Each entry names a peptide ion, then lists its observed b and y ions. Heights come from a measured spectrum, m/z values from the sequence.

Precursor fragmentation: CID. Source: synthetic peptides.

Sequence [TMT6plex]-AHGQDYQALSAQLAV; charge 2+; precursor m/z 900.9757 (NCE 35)
806.918: 100.0 [b13^2+]; 750.876: 94.0 [y14^2+]; 842.436: 69.0 [b14^2+];
607.312: 17.0 [b9^2+]; 1213.616: 17.0 [b9]; 550.770: 11.0 [b8^2+];
650.828: 10.0 [b10^2+]; 686.346: 7.0 [b11^2+]; 1029.495: 7.0 [b7];
588.335: 6.0 [y6]; 1100.532: 6.0 [b8]; 1371.685: 6.0 [b11];
515.251: 5.0 [b7^2+]; 738.373: 5.0 [b5]; 1300.648: 3.0 [b10];
438.266: 2.0 [b2]; 301.207: 1.0 [b1]; 430.266: 1.0 [y4];
623.346: 1.0 [b4]; 701.419: 1.0 [y7]; 772.456: 1.0 [y8];
1063.578: 1.0 [y10]

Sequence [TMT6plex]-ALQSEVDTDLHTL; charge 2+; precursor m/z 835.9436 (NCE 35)
770.396: 100.0 [b12^2+]; 719.872: 73.0 [b11^2+]; 1301.679: 53.0 [b10];
1188.595: 47.0 [b9]; 972.520: 32.0 [b7]; 814.394: 23.0 [y7];
758.425: 15.0 [b5]; 699.367: 12.0 [y6]; 857.493: 10.0 [b6];
370.208: 9.0 [y3]; 542.350: 7.0 [b3]; 483.293: 6.0 [y4];
685.844: 4.0 [y12^2+]; 1073.568: 4.0 [b8]; 1129.537: 4.0 [y10];
301.207: 3.0 [b1]; 414.291: 3.0 [b2]; 598.320: 2.0 [y5];
629.382: 2.0 [b4]; 913.463: 2.0 [y8]; 1370.680: 2.0 [y12];
457.235: 1.0 [y8^2+]; 521.756: 1.0 [y9^2+]; 1257.596: 1.0 [y11]

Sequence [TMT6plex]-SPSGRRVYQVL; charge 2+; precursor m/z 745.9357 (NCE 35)
680.388: 100.0 [b10^2+]; 630.854: 55.6 [b9^2+]; 714.410: 37.0 [b5];
317.202: 13.0 [b1]; 587.838: 13.0 [y10^2+]; 566.825: 11.1 [b8^2+];
777.462: 9.3 [y6]; 414.255: 7.4 [b2]; 435.759: 7.4 [b6^2+];
1174.669: 7.4 [y10]; 558.308: 5.6 [b4]; 485.293: 3.7 [b7^2+];
501.287: 3.7 [b3]; 621.361: 3.7 [y5]; 870.511: 3.7 [b6];
522.292: 1.9 [y4]; 990.584: 1.9 [y8]; 1132.642: 1.9 [b8]

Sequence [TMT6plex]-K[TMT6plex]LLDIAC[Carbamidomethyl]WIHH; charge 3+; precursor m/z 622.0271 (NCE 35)
786.473: 100.0 [b9^2+]; 729.931: 80.0 [b8^2+]; 855.002: 60.0 [b10^2+];
464.815: 48.0 [b4^2+]; 636.891: 26.0 [b7^2+]; 556.876: 23.0 [b6^2+];
592.299: 20.0 [y4]; 752.330: 17.0 [y5]; 521.357: 11.0 [b5^2+];
526.243: 10.0 [y8^2+]; 587.428: 8.0 [b1]; 407.302: 7.0 [b3^2+];
936.451: 7.0 [y7]; 350.760: 5.0 [b2^2+]; 582.785: 5.0 [y9^2+];
700.512: 5.0 [b2]; 294.218: 4.0 [b1^2+]; 823.367: 4.0 [y6];
928.623: 4.0 [b4]; 1051.478: 4.0 [y8]; 1571.938: 4.0 [b9];
293.136: 3.0 [y2]; 406.220: 2.0 [y3]; 639.327: 2.0 [y10^2+];
813.596: 2.0 [b3]; 1041.707: 2.0 [b5]; 1112.744: 2.0 [b6];
1458.854: 2.0 [b8]; 468.729: 1.0 [y7^2+]; 1272.775: 1.0 [b7]

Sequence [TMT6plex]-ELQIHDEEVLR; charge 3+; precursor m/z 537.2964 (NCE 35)
760.384: 100.0 [y6]; 713.440: 98.0 [b4]; 600.355: 76.0 [b3];
449.225: 64.0 [y7^2+]; 645.357: 41.0 [y5]; 483.266: 40.0 [b6^2+];
897.442: 26.0 [y7]; 612.309: 24.0 [b8^2+]; 516.314: 19.0 [y4];
387.271: 15.0 [y3]; 472.297: 13.0 [b2]; 718.385: 12.0 [b10^2+];
505.767: 9.0 [y8^2+]; 547.788: 9.0 [b7^2+]; 175.119: 7.0 [y1];
359.213: 7.0 [b1]; 626.338: 7.0 [y10^2+]; 288.203: 3.0 [y2];
1010.527: 2.0 [y8]; 850.498: 1.0 [b5]

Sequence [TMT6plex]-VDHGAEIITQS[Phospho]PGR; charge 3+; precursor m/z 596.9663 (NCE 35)
476.237: 100.0 [y8^2+]; 419.716: 80.0 [b6^2+]; 576.276: 51.0 [y10^2+];
532.801: 45.0 [b8^2+]; 725.298: 36.0 [y6]; 581.324: 30.0 [b3];
838.426: 30.0 [b6]; 583.324: 28.0 [b9^2+]; 329.239: 18.0 [b1];
319.677: 12.0 [b4^2+]; 355.195: 12.0 [b5^2+]; 496.192: 11.0 [y4];
951.510: 11.0 [b7]; 638.346: 10.0 [b4]; 647.354: 10.0 [b10^2+];
807.890: 8.0 [b13^2+]; 673.317: 7.0 [y12^2+]; 248.599: 6.0 [y4^2+];
444.266: 6.0 [b2]; 291.166: 5.0 [b3^2+]; 709.383: 5.0 [b5];
419.695: 4.0 [y7^2+]; 175.119: 3.0 [y1]; 363.153: 3.0 [y6^2+];
540.758: 3.0 [y9^2+]; 604.787: 3.0 [y11^2+]; 624.250: 3.0 [y5];
730.830: 3.0 [y13^2+]; 779.379: 3.0 [b12^2+]; 1064.594: 3.0 [b8];
1080.509: 2.0 [y9]; 232.140: 1.0 [y2]; 312.629: 1.0 [y5^2+]

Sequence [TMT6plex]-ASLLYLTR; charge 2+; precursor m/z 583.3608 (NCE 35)
777.471: 100.0 [b5]; 614.407: 76.0 [b4]; 890.555: 57.0 [b6];
778.482: 47.0 [y6]; 865.514: 43.0 [y7]; 552.314: 33.0 [y4];
991.603: 31.0 [b7]; 501.323: 27.0 [b3]; 665.398: 17.0 [y5];
301.207: 16.0 [b1]; 175.119: 13.0 [y1]; 388.239: 12.0 [b2];
389.251: 10.0 [y3]; 276.167: 3.0 [y2]; 276.661: 1.0 [y4^2+]

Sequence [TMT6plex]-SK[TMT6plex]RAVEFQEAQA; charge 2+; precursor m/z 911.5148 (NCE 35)
767.443: 100.0 [b9^2+]; 866.991: 99.0 [b11^2+]; 802.962: 88.0 [b10^2+];
702.922: 43.0 [b8^2+]; 565.358: 34.0 [b6^2+]; 753.417: 30.0 [y11^2+];
1129.709: 18.0 [b6]; 638.893: 11.0 [b7^2+]; 830.561: 11.0 [b3];
1000.667: 8.0 [b5]; 693.320: 7.0 [y6]; 1276.778: 6.0 [b7];
822.363: 5.0 [y7]; 1148.569: 5.0 [y10]; 1404.836: 5.0 [b8];
1533.879: 5.0 [b9]; 674.460: 4.0 [b2]; 901.598: 4.0 [b4];
574.788: 3.0 [y10^2+]; 1604.916: 3.0 [b10]; 317.202: 2.0 [b1];
418.193: 2.0 [y4]; 546.252: 2.0 [y5]; 1505.827: 2.0 [y11]

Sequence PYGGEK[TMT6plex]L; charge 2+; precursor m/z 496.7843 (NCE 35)
732.445: 100.0 [y5]; 431.237: 31.0 [b6^2+]; 261.123: 21.0 [b2];
489.360: 21.0 [y2]; 895.509: 14.0 [y6]; 675.424: 13.0 [y4];
448.258: 10.0 [y6^2+]; 318.145: 7.0 [b3]; 618.402: 7.0 [y3];
504.209: 6.0 [b5]; 375.166: 4.0 [b4]

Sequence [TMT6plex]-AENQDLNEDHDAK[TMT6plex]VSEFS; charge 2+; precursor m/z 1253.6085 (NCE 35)
996.556: 100.0 [y7]; 1510.661: 77.0 [b11]; 1201.087: 72.0 [b17^2+];
787.378: 66.0 [b5]; 1127.553: 52.0 [b16^2+]; 1019.516: 51.0 [b14^2+];
969.982: 49.0 [b13^2+]; 1719.839: 41.0 [y13]; 1143.548: 40.0 [b8];
1258.575: 34.0 [b9]; 925.519: 16.0 [y6]; 1111.583: 15.0 [y8];
1363.669: 15.0 [y10]; 1606.755: 13.0 [y12]; 1014.505: 12.0 [b7];
1063.032: 12.0 [b15^2+]; 900.462: 11.0 [b6]; 981.966: 11.0 [y15^2+];
1492.712: 11.0 [y11]; 672.351: 10.0 [b4]; 1395.634: 10.0 [b10];
430.250: 8.0 [b2]; 1581.698: 8.0 [b12]; 1103.509: 6.0 [y17^2+];
544.293: 5.0 [b3]; 917.936: 3.0 [y14^2+]; 1834.866: 3.0 [y14];
860.423: 2.0 [y13^2+]; 1038.987: 2.0 [y16^2+]; 1248.642: 2.0 [y9];
791.353: 1.0 [b12^2+]; 1962.924: 1.0 [y15]

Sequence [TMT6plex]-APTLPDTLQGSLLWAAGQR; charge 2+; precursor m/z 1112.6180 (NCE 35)
1612.844: 100.0 [y15]; 1400.765: 90.0 [y13]; 824.472: 60.0 [b6];
612.392: 43.0 [b4]; 1058.574: 41.0 [y10]; 1924.029: 30.0 [y18];
962.518: 23.0 [y18^2+]; 1186.633: 22.0 [y11]; 688.353: 20.0 [y6];
1536.883: 16.0 [b13]; 499.308: 15.0 [b3]; 801.437: 14.0 [y7];
863.468: 11.0 [y16^2+]; 502.273: 10.0 [y5]; 806.926: 10.0 [y15^2+];
914.521: 10.0 [y8]; 1166.662: 9.0 [b9]; 1310.715: 9.0 [b11];
1038.603: 8.0 [b8]; 1299.717: 7.0 [y12]; 1423.799: 7.0 [b12];
1001.553: 6.0 [y9]; 1725.928: 6.0 [y16]; 431.236: 5.0 [y4];
925.519: 5.0 [b7]; 700.886: 3.0 [y13^2+]; 1515.791: 3.0 [y14];
1722.963: 3.0 [b14]; 1794.000: 3.0 [b15]; 1826.976: 3.0 [y17];
529.791: 2.0 [y10^2+]; 709.445: 2.0 [b5]; 1223.683: 1.0 [b10];
1922.058: 1.0 [b17]

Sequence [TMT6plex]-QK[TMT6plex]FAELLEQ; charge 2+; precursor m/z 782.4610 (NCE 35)
709.426: 100.0 [b8^2+]; 644.905: 69.0 [b7^2+]; 588.363: 48.0 [b6^2+];
531.821: 31.0 [b5^2+]; 631.330: 6.0 [y5]; 702.367: 5.0 [y6];
1062.635: 5.0 [b5]; 1175.719: 4.0 [b6]; 1288.803: 4.0 [b7];
358.229: 2.0 [b1]; 467.300: 2.0 [b4^2+]; 715.487: 2.0 [b2];
862.555: 2.0 [b3]; 933.592: 2.0 [b4]; 1417.846: 2.0 [b8];
1206.693: 1.0 [y8]